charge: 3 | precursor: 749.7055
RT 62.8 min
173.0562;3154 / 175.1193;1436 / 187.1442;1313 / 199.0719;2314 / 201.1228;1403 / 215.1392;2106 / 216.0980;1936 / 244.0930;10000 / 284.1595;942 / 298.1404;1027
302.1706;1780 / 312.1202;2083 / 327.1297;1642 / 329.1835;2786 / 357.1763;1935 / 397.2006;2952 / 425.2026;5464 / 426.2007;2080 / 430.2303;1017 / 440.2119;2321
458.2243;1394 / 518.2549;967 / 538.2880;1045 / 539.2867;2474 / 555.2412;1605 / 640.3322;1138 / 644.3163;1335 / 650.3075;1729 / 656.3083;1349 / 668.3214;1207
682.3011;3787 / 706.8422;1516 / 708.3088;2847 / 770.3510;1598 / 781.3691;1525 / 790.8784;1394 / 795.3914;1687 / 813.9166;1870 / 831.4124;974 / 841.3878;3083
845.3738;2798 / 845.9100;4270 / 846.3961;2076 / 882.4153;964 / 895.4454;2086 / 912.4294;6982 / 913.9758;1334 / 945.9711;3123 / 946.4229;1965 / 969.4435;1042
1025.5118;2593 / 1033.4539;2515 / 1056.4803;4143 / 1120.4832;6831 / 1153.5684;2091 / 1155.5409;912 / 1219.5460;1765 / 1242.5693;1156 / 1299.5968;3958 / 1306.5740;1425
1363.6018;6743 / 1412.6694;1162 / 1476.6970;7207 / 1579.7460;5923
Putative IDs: {"N(+0.98)GAITVTLLGSVSSTHGNSM(+15.99)GAR": 0.95}
Elemental formula: C91H155N29O35S
Precursor error: -0.6 ppm
Protein match: WSC domain-containing protein (SMACR_04850, A0A8S8ZXU5)
Protein positions: 805-827
Protein's organism: Sordaria macrospora
Fragment ions:
173.0562;3154 <b2> / 175.1193;1436 <y1> / 187.1442;1313 <int IT-CO> / 199.0719;2314 <none> / 201.1228;1403 <int TV> / 215.1392;2106 <int IT> / 216.0980;1936 <a3> / 244.0930;10000 <b3> / 284.1595;942 <int TVT-H2O> / 298.1404;1027 <none>
302.1706;1780 <int TVT> / 312.1202;2083 <none> / 327.1297;1642 <none> / 329.1835;2786 <a4> / 357.1763;1935 <b4> / 397.2006;2952 <none> / 425.2026;5464 <none> / 426.2007;2080 <none> / 430.2303;1017 <a5> / 440.2119;2321 <b5-H2O>
458.2243;1394 <b5> / 518.2549;967 <none> / 538.2880;1045 <none> / 539.2867;2474 <b6-H2O> / 555.2412;1605 <none> / 640.3322;1138 <b7-H2O> / 644.3163;1335 <y7-CH4SO> / 650.3075;1729 <y14-CH4SO²⁺> / 656.3083;1349 <none> / 668.3214;1207 <none>
682.3011;3787 <y14²⁺> / 706.8422;1516 <none> / 708.3088;2847 <y7> / 770.3510;1598 <none> / 781.3691;1525 <y8-CH4SO> / 790.8784;1394 <none> / 795.3914;1687 <y16²⁺> / 813.9166;1870 <y17-CH4SO²⁺> / 831.4124;974 <none> / 841.3878;3083 <none>
845.3738;2798 <y8> / 845.9100;4270 <y17²⁺> / 846.3961;2076 <none> / 882.4153;964 <y9-CH4SO> / 895.4454;2086 <y18²⁺> / 912.4294;6982 <none> / 913.9758;1334 <y19-CH4SO²⁺> / 945.9711;3123 <y19²⁺> / 946.4229;1965 <y9> / 969.4435;1042 <y10-CH4SO>
1025.5118;2593 <none> / 1033.4539;2515 <y10> / 1056.4803;4143 <y11-CH4SO> / 1120.4832;6831 <y11> / 1153.5684;2091 <none> / 1155.5409;912 <none> / 1219.5460;1765 <y12> / 1242.5693;1156 <none> / 1299.5968;3958 <y14-CH4SO> / 1306.5740;1425 <y13>
1363.6018;6743 <y14> / 1412.6694;1162 <none> / 1476.6970;7207 <y15> / 1579.7460;5923 <none>

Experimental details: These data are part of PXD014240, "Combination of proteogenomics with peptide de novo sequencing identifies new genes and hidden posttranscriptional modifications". Sample from Sordaria macrospora. The proteins underwent trypsin digestion.